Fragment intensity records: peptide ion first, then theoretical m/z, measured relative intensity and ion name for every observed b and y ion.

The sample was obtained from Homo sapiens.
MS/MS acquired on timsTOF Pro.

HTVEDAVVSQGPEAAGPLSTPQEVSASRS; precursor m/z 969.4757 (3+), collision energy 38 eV
- mz = 480.741, h = 673, ion = y9++
- mz = 531.265, h = 413, ion = y10++
- mz = 653.289, h = 427, ion = b6+
- mz = 675.320, h = 999, ion = b13++
- mz = 679.849, h = 579, ion = y13++
- mz = 708.360, h = 927, ion = y14++
- mz = 710.839, h = 456, ion = b14++
- mz = 743.878, h = 825, ion = y15++
- mz = 752.357, h = 456, ion = b7+
- mz = 823.394, h = 65, ion = b17++
- mz = 851.426, h = 333, ion = b8+
- mz = 863.422, h = 355, ion = y8+
- mz = 892.445, h = 485, ion = y18++
- mz = 920.955, h = 608, ion = y19++
- mz = 938.458, h = 253, ion = b9+
- mz = 960.474, h = 413, ion = y9+
- mz = 973.976, h = 543, ion = b20++
- mz = 1061.522, h = 340, ion = y10+
- mz = 1123.538, h = 304, ion = b11+
- mz = 1151.053, h = 449, ion = b23++
- mz = 1358.691, h = 311, ion = y13+
- mz = 1415.713, h = 319, ion = y14+
- mz = 1491.707, h = 442, ion = b15+
- mz = 1548.729, h = 145, ion = b16+

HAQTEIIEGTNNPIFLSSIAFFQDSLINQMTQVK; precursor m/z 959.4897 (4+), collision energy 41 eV
- mz = 475.287, h = 999, ion = y4+
- mz = 680.336, h = 402, ion = b6+
- mz = 703.339, h = 966, ion = b13++
- mz = 848.429, h = 630, ion = y7+
- mz = 933.473, h = 652, ion = b17++
- mz = 961.514, h = 565, ion = y8+
- mz = 979.484, h = 228, ion = b9+
- mz = 1080.532, h = 250, ion = b10+
- mz = 1404.715, h = 315, ion = y12+
- mz = 1551.784, h = 576, ion = y13+

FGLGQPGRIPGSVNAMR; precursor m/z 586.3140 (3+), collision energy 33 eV
- mz = 416.211, h = 267, ion = y8++
- mz = 503.261, h = 169, ion = b5+
- mz = 550.803, h = 205, ion = y10++
- mz = 579.314, h = 313, ion = y11++
- mz = 590.308, h = 270, ion = y5+
- mz = 627.840, h = 999, ion = y12++
- mz = 677.340, h = 153, ion = y6+
- mz = 691.870, h = 322, ion = y13++
- mz = 720.380, h = 190, ion = y14++
- mz = 734.361, h = 181, ion = y7+
- mz = 776.922, h = 199, ion = y15++
- mz = 805.433, h = 230, ion = y16++
- mz = 831.414, h = 221, ion = y8+
- mz = 944.498, h = 113, ion = y9+
- mz = 1380.738, h = 162, ion = b14+

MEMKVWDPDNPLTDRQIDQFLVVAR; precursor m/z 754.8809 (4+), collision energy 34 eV
- mz = 222.650, h = 999, ion = y4++
- mz = 345.224, h = 777, ion = y3+
- mz = 444.293, h = 274, ion = y4+
- mz = 460.704, h = 481, ion = b7++
- mz = 530.811, h = 696, ion = y9++
- mz = 557.377, h = 533, ion = y5+
- mz = 566.744, h = 429, ion = b9++
- mz = 619.294, h = 584, ion = b5+
- mz = 623.765, h = 696, ion = b10++
- mz = 672.891, h = 666, ion = y11++
- mz = 704.445, h = 474, ion = y6+
- mz = 730.404, h = 170, ion = y12++
- mz = 780.928, h = 370, ion = y13++
- mz = 805.374, h = 400, ion = b6+
- mz = 837.470, h = 807, ion = y14++
- mz = 885.997, h = 651, ion = y15++
- mz = 920.400, h = 533, ion = b7+
- mz = 943.018, h = 607, ion = y16++
- mz = 1060.615, h = 370, ion = y9+
- mz = 1132.480, h = 67, ion = b9+
- mz = 1188.674, h = 348, ion = y10+
- mz = 1246.523, h = 540, ion = b10+
- mz = 1249.145, h = 577, ion = y21++

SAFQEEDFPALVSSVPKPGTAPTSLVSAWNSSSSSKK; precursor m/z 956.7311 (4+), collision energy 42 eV
- mz = 306.145, h = 861, ion = b3+
- mz = 434.203, h = 792, ion = b4+
- mz = 563.246, h = 861, ion = b5+
- mz = 584.783, h = 896, ion = y11++
- mz = 692.289, h = 677, ion = b6+
- mz = 710.368, h = 586, ion = y7+
- mz = 807.316, h = 896, ion = b7+
- mz = 824.411, h = 597, ion = y8+
- mz = 833.426, h = 976, ion = y16++
- mz = 1010.490, h = 712, ion = y9+
- mz = 1168.559, h = 230, ion = y11+
- mz = 1245.645, h = 999, ion = y25++
- mz = 1267.628, h = 436, ion = y12+

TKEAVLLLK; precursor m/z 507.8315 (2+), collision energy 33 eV
- mz = 230.150, h = 618, ion = b2+
- mz = 260.197, h = 157, ion = y2+
- mz = 359.193, h = 368, ion = b3+
- mz = 373.281, h = 318, ion = y3+
- mz = 430.230, h = 356, ion = b4+
- mz = 486.365, h = 347, ion = y4+
- mz = 529.298, h = 351, ion = b5+
- mz = 585.433, h = 330, ion = y5+
- mz = 642.382, h = 478, ion = b6+
- mz = 656.471, h = 898, ion = y6+
- mz = 755.466, h = 563, ion = b7+
- mz = 785.513, h = 999, ion = y7+
- mz = 913.608, h = 220, ion = y8+